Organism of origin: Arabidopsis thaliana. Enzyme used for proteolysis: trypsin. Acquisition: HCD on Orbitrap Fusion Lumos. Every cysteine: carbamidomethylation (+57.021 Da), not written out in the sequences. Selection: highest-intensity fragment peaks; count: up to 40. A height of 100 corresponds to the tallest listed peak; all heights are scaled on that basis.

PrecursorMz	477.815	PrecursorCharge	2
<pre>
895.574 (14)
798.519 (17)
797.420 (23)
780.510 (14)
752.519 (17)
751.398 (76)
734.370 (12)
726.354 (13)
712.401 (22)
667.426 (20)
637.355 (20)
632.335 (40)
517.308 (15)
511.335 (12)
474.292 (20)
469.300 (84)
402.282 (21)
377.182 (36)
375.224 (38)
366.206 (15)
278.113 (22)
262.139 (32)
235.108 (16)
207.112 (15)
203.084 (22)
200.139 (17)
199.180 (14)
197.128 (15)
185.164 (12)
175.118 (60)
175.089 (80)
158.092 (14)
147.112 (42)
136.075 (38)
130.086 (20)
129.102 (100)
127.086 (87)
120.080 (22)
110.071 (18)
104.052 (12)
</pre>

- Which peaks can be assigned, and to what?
  469.300 is precursor-NH3 2+; 175.118 is y1; 667.426 is b6; 798.519 is y7; 158.092 is y1-NH3; 780.510 is b7; 511.335 is b4

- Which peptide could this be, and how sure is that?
  RLLQVGIR (prob. 99%)